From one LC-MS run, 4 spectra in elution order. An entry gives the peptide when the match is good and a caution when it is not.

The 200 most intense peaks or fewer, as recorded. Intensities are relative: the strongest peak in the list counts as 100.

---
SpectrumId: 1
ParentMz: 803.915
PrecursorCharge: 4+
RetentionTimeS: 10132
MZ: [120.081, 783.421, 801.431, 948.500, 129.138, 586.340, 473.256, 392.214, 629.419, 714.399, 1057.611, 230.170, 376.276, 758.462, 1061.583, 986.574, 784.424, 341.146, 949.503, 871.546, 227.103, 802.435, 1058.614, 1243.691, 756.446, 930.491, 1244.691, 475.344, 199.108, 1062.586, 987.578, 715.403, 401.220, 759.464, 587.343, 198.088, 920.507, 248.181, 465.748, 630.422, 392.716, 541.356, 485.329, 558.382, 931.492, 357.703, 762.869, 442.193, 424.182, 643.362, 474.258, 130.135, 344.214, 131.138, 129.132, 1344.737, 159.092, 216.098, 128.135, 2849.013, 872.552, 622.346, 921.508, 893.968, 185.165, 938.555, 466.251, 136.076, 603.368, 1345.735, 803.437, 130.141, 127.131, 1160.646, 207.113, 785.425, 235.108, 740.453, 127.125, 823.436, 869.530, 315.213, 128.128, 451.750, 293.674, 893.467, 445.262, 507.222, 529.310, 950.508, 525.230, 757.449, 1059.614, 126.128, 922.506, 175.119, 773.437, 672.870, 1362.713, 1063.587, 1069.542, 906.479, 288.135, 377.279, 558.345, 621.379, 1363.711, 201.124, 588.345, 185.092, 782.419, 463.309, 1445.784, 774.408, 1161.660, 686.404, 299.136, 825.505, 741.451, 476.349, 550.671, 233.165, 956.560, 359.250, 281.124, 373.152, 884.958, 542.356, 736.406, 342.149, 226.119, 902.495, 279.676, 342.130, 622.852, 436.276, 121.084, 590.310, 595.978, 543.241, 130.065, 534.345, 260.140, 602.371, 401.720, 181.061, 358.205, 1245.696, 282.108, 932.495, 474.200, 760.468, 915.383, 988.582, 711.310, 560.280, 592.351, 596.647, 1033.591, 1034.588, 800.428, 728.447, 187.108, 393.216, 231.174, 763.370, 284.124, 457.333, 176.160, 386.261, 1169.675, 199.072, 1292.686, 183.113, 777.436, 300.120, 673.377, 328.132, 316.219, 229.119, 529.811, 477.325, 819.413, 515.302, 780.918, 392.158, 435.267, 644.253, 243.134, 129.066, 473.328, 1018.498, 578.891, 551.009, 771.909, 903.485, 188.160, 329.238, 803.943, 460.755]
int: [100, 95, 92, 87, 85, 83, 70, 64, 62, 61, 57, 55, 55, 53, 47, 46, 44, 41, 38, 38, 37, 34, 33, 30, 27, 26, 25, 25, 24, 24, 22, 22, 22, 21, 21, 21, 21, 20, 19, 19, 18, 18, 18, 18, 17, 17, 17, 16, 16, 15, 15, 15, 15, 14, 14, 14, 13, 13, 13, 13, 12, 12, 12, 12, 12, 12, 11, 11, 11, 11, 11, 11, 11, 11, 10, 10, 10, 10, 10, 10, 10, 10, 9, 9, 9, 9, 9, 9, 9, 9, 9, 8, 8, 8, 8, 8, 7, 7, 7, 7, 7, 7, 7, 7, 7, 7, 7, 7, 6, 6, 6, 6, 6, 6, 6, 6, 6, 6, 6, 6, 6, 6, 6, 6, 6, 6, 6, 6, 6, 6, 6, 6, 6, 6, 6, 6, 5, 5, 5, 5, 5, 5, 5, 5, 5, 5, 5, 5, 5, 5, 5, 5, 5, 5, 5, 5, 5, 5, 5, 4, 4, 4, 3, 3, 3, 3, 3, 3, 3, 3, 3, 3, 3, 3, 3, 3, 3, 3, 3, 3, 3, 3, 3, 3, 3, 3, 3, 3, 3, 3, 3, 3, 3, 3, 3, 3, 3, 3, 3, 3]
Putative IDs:
1. (tmt)-NEIQSFLVSDPENTTWADIEAM(ox)VK(tmt) isolated at M+1	0.80
Marked peaks: F immonium = 120.081, F immonium M+1 = 121.084, reporter = 126.128, reporter = 127.125, reporter = 127.131, reporter = 128.128, reporter = 128.135, reporter = 129.132, reporter = 129.138, reporter = 130.135, reporter = 130.141, reporter = 131.138, W immonium = 159.092, internal VS = 187.108, internal QS-H2O = 198.088, internal PE-CO = 199.108, internal DI-CO = 201.124, internal SF-CO = 207.113, internal QS = 216.098, internal PE = 227.103, internal DI = 229.119, cleaved tag = 230.170, cleaved tag M+1 = 231.174, internal SF = 235.108, internal EI = 243.134, internal TW-CO = 260.140, internal SDP-H2O = 282.108, internal TW = 288.135, internal SDP = 300.120, internal PEN = 341.146, internal DPE = 342.130, internal PEN M+1 = 342.149, b1 = 344.214, y1-NH3 = 359.250, internal WAD = 373.152, y1 = 376.276, y1 M+1 = 377.279, internal PENT = 442.193, a2 = 445.262, y2-H2O = 457.333, b2 = 473.256, internal TWAD = 474.200, b2 M+1 = 474.258, y2 = 475.344, y2 M+1 = 476.349, internal PENTT = 543.241, a3 = 558.345, y3-CH4SO = 558.382, b3 = 586.340, b3 M+1 = 587.343, b3 M+2 = 588.345, y4-CH4SO = 629.419, y4-CH4SO M+1 = 630.422, a4 = 686.404, b4 = 714.399, b4 M+1 = 715.403, y5-CH4SO = 758.462, y5-CH4SO M+1 = 759.464, y5-CH4SO M+2 = 760.468, a5 = 773.437, b5-H2O = 783.421, b5-H2O M+1 = 784.424, b5-H2O M+2 = 785.425, b5 = 801.431, b5 M+1 = 802.435, b5 M+2 = 803.437, y6-CH4SO = 871.546, y6-CH4SO M+1 = 872.552, a6 = 920.507, a6 M+1 = 921.508, a6 M+2 = 922.506, b6-H2O = 930.491, b6-H2O M+1 = 931.492, b6-H2O M+2 = 932.495, b6 = 948.500, b6 M+1 = 949.503, b6 M+2 = 950.508, y7-CH4SO = 986.574, y7-CH4SO M+1 = 987.578, y7-CH4SO M+2 = 988.582, a7 = 1033.591, a7 M+1 = 1034.588, y8-CH4SO = 1057.611, y8-CH4SO M+1 = 1058.614, y8-CH4SO M+2 = 1059.614, b7 = 1061.583, b7 M+1 = 1062.586, b7 M+2 = 1063.587, b8 = 1160.646, y9-CH4SO = 1243.691, y9-CH4SO M+1 = 1244.691, y9-CH4SO M+2 = 1245.696, y10-CH4SO = 1344.737, y10-CH4SO M+1 = 1345.735, b10 = 1362.713, b10 M+1 = 1363.711, y11-CH4SO = 1445.784

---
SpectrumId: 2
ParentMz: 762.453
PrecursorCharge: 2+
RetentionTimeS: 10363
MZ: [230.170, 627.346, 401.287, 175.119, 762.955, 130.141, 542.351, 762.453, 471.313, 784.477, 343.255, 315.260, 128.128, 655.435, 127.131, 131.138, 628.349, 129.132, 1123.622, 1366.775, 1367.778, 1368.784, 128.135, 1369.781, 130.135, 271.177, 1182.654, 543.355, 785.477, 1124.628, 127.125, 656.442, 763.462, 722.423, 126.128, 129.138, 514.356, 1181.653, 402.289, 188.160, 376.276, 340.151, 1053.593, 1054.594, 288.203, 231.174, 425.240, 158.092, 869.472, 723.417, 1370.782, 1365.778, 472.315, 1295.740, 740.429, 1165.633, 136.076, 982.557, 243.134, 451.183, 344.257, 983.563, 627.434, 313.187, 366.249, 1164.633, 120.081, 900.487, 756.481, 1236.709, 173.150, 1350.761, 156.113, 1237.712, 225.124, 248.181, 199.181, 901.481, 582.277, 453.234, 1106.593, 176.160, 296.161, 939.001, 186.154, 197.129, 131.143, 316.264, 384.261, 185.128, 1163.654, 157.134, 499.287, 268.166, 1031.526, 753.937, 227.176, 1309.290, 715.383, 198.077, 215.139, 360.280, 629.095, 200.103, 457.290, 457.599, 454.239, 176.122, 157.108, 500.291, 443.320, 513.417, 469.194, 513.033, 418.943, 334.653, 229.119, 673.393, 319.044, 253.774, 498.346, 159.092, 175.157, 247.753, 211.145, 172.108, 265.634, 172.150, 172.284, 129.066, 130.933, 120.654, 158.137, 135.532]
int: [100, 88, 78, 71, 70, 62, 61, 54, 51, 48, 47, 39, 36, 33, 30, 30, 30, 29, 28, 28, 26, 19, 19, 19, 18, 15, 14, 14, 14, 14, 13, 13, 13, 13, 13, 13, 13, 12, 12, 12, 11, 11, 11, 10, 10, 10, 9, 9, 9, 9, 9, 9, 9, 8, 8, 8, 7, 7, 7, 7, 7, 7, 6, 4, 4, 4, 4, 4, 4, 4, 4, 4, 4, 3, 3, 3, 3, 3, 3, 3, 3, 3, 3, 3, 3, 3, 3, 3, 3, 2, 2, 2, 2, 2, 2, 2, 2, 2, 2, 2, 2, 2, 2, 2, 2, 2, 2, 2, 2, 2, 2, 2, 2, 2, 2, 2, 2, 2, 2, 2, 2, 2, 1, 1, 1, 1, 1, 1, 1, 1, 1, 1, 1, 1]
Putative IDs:
1. (tmt)-IQAIELE(-h2o)DLLR	0.75
2. (tmt)-IQAIELED(-h2o)LLR	0.10
Same sequence; the site is what is uncertain.
Source protein: Biglycan (BGN, P21810) | Residues: 241-251
Marked peaks for the first candidate: reporter = 126.128, reporter = 127.125, reporter = 127.131, reporter = 128.128, reporter = 128.135, reporter = 129.132, reporter = 129.138, reporter = 130.135, reporter = 130.141, reporter = 131.138, reporter = 131.143, y1-H2O = 157.108, internal AI-CO = 157.134, y1-NH3 = 158.092, internal QA-CO = 172.108, y1 = 175.119, y1 M+1 = 176.122, internal AI = 185.128, internal LE(-h2o)-CO = 197.129, internal LL-CO = 199.181, internal QA = 200.103, internal IE-CO = 215.139, internal LE(-h2o) = 225.124, internal LL = 227.176, internal DL = 229.119, cleaved tag = 230.170, cleaved tag M+1 = 231.174, internal IE = 243.134, y2-NH3 = 271.177, y2 = 288.203, internal QAI = 313.187, a1 = 315.260, a1 M+1 = 316.264, internal LE(-h2o)D = 340.151, b1 = 343.255, b1 M+1 = 344.257, y3-NH3 = 384.261, y3 = 401.287, y3 M+1 = 402.289, a2 = 443.320, internal LE(-h2o)DL = 453.234, internal ELE(-h2o)D = 469.194, b2 = 471.313, b2 M+1 = 472.315, y4-NH3 = 499.287, a3 = 514.356, b3 = 542.351, b3 M+1 = 543.355, y5 = 627.346, y5 M+1 = 628.349, b4 = 655.435, b4 M+1 = 656.442, y6-H2O = 722.423, y6 = 740.429, precursor-NH3++ = 753.937, a5 = 756.481, precursor++ = 762.453, precursor++ M+1 = 762.955, precursor++ M+2 = 763.462, b5 = 784.477, b5 M+1 = 785.477, y7 = 869.472, y8 = 982.557, y8 M+1 = 983.563, y9 = 1053.593, y9 M+1 = 1054.594, b8-NH3 = 1106.593, b8 = 1123.622, b8 M+1 = 1124.628, y10-NH3 = 1164.633, y10 = 1181.653, y10 M+1 = 1182.654, b9 = 1236.709, b9 M+1 = 1237.712

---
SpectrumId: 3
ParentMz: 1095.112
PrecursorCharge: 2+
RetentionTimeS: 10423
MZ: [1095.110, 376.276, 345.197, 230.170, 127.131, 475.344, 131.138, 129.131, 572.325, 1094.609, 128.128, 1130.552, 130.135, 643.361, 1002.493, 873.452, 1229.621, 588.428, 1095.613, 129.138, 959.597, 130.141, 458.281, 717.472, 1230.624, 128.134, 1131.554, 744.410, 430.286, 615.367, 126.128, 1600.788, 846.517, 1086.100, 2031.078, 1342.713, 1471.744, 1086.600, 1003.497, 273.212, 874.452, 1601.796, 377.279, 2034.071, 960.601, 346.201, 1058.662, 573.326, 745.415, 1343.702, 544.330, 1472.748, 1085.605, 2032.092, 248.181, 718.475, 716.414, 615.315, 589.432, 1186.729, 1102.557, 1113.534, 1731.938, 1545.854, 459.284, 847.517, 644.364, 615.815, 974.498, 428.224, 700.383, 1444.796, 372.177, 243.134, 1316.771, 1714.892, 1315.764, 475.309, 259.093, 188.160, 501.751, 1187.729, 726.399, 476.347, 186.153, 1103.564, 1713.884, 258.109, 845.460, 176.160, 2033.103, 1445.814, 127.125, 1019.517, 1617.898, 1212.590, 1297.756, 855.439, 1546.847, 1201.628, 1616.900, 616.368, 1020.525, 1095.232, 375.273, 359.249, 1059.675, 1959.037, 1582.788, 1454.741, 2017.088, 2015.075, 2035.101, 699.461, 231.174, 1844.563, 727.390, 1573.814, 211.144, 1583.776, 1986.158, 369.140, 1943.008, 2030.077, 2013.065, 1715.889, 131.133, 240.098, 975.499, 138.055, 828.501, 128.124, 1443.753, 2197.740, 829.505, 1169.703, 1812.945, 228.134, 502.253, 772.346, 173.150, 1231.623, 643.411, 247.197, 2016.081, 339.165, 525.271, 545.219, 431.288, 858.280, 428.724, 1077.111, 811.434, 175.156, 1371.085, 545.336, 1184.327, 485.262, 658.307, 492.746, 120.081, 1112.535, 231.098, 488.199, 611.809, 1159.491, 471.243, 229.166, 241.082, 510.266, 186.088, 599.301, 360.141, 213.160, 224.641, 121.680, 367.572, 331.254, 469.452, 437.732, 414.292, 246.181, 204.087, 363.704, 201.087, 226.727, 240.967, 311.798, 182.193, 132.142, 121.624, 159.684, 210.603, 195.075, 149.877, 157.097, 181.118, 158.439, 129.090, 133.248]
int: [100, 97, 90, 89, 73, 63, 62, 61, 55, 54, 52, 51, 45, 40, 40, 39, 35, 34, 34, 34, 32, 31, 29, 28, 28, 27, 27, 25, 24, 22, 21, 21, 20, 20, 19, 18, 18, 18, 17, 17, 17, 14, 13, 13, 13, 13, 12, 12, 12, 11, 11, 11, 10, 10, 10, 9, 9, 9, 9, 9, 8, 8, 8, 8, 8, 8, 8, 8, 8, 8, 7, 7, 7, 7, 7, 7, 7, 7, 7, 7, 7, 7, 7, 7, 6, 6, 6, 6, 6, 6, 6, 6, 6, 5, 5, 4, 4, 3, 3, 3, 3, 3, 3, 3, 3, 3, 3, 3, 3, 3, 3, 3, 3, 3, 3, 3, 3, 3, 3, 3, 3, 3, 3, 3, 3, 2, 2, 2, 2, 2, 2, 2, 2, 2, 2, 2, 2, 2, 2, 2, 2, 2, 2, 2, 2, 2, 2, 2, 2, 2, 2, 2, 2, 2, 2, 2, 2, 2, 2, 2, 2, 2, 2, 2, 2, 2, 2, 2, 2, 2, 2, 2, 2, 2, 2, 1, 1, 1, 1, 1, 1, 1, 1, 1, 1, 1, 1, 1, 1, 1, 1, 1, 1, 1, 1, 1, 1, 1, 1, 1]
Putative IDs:
1. (tmt)-DINATEEQVLEEIVK(tmt) isolated at M+1	0.99
Modified residues: a TMT 6/10/11-plex tag on the N-terminus and a TMT 6/10/11-plex tag on K15 | Formula: C90[13C]8H164N20[15N]2O33 | Monoisotopic mass: 2187.2040 Da | Bond coverage: 14 of 14 | Source protein: Acyl-CoA synthetase short-chain family member 3, mitochondrial (ACSS3, Q9H6R3) | Residues: 607-621 | Order taken from the database: none
Marked peaks: reporter = 126.128, reporter = 127.125, reporter = 127.131, reporter = 128.124, reporter = 128.128, reporter = 128.134, reporter = 129.131, reporter = 129.138, reporter = 130.135, reporter = 130.141, reporter = 131.133, reporter = 131.138, reporter M+1 = 132.142, internal NA = 186.088, internal VL = 213.160, internal IN = 228.134, cleaved tag = 230.170, internal TE = 231.098, cleaved tag M+1 = 231.174, internal EQ-H2O = 240.098, internal EE-H2O = 241.082, internal LE = 243.134, internal EQ = 258.109, internal EE = 259.093, b1 = 345.197, b1 M+1 = 346.201, y1-NH3 = 359.249, internal TEE = 360.141, internal LEE = 372.177, y1 = 376.276, y1 M+1 = 377.279, a2 = 430.286, a2 M+1 = 431.288, b2 = 458.281, b2 M+1 = 459.284, internal VLEE = 471.243, y2 = 475.344, y2 M+1 = 476.347, internal LEEI = 485.262, internal TEEQ = 488.199, a3 = 544.330, a3 M+1 = 545.336, b3 = 572.325, b3 M+1 = 573.326, y3 = 588.428, y3 M+1 = 589.432, a4 = 615.367, a4 M+1 = 616.368, b4 = 643.361, b4 M+1 = 644.364, y4-H2O = 699.461, a5 = 716.414, y4 = 717.472, y4 M+1 = 718.475, b5-H2O = 726.399, b5 = 744.410, b5 M+1 = 745.415, y5-H2O = 828.501, y5-H2O M+1 = 829.505, a6 = 845.460, y5 = 846.517, y5 M+1 = 847.517, b6-H2O = 855.439, b6 = 873.452, b6 M+1 = 874.452, y6 = 959.597, y6 M+1 = 960.601, a7 = 974.498, a7 M+1 = 975.499, b7 = 1002.493, b7 M+1 = 1003.497, y7 = 1058.662, precursor-H2O++ = 1085.605, precursor-NH3++ = 1086.100, precursor-NH3++ M+1 = 1086.600, precursor++ = 1094.609, precursor++ M+1 = 1095.110, precursor++ M+2 = 1095.613, a8 = 1102.557, a8 M+1 = 1103.564, b8-H2O = 1112.535, b8-NH3 = 1113.534, b8 = 1130.552, b8 M+1 = 1131.554, y8-NH3 = 1169.703, y8 = 1186.729, y8 M+1 = 1187.729, a9 = 1201.628, b9-NH3 = 1212.590, b9 = 1229.621, b9 M+1 = 1230.624, b9 M+2 = 1231.623, y9-H2O = 1297.756, y9 = 1315.764, y9 M+1 = 1316.771, b10 = 1342.713, a11 = 1443.753, b11 = 1471.744, b11 M+1 = 1472.748, y11 = 1545.854, y11 M+1 = 1546.847, b12-H2O = 1582.788, b12 = 1600.788, b12 M+1 = 1601.796, y12 = 1616.900, y12 M+1 = 1617.898, b13 = 1713.884, b13 M+1 = 1714.892, b13 M+2 = 1715.889, b14 = 1812.945

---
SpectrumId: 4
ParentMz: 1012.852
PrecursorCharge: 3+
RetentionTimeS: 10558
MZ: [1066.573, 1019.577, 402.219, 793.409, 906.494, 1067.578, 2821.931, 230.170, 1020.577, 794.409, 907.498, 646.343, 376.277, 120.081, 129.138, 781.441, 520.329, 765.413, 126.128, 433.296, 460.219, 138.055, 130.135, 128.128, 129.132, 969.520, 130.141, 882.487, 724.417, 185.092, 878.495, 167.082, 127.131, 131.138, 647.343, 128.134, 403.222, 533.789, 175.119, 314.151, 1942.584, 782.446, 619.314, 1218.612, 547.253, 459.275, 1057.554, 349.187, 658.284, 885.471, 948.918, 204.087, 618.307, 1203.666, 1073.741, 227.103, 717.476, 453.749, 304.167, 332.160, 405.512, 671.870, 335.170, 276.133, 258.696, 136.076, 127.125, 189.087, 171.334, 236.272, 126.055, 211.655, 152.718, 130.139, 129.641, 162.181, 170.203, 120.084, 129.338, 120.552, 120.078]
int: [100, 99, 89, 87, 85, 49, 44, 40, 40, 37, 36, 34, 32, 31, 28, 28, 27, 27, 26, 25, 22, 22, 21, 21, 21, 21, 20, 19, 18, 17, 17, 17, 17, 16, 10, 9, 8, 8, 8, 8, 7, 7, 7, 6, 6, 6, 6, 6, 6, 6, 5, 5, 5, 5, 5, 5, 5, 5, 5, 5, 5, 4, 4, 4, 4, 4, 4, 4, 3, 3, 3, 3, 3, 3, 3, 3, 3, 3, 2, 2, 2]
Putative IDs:
1. (tmt)-GDPFFILPSFQSESSTPSTGGFSGK(tmt) isolated at M+1	0.98
Modified residues: a TMT 6/10/11-plex tag on the N-terminus and a TMT 6/10/11-plex tag on K25 | Formula: C133[13C]8H209N29[15N]2O43 | Monoisotopic mass: 3034.5330 Da | Bond coverage: 14 of 24 | Source protein: Brefeldin A-inhibited guanine nucleotide-exchange protein 3 (ARFGEF3, Q5TH69) | Residues: 1934-1958 | Order taken from the database: G1-D2, P3-F4, P8-S9, F10-T16, G21-F22
Marked peaks: F immonium = 120.081, reporter = 126.128, reporter = 127.125, reporter = 127.131, reporter = 128.128, reporter = 128.134, reporter = 129.132, reporter = 129.138, reporter = 130.135, reporter = 130.139, reporter = 130.141, reporter = 131.138, internal PS-H2O = 167.082, internal PS = 185.092, internal ST = 189.087, cleaved tag = 230.170, internal FQ = 276.133, internal PSF-H2O = 314.151, internal PSF = 332.160, y1 = 376.277, b2 = 402.219, b2 M+1 = 403.222, y2 = 433.296, internal PSFQ = 460.219, y3 = 520.329, y9++ = 533.789, internal PSFQS = 547.253, y11-NH3++ = 619.314, b4 = 646.343, b4 M+1 = 647.343, y5 = 724.417, a5 = 765.413, y6 = 781.441, y6 M+1 = 782.446, b5 = 793.409, b5 M+1 = 794.409, a6 = 878.495, y7 = 882.487, b6 = 906.494, b6 M+1 = 907.498, y8 = 969.520, b7 = 1019.577, b7 M+1 = 1020.577, y9 = 1066.573, y9 M+1 = 1067.578, b9 = 1203.666

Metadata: Organism of origin: Homo sapiens. Recorded for this sample: material: lung tissue; clinical group: never-smoker lung adenocarcinoma without EGFR or ALK alteration; extract: tryptic peptides, high-pH reversed-phase fraction, global proteome; fraction: 13. Protease for the digest: trypsin. Tandem mass spectra were obtained on Q Exactive by means of HCD fragmentation.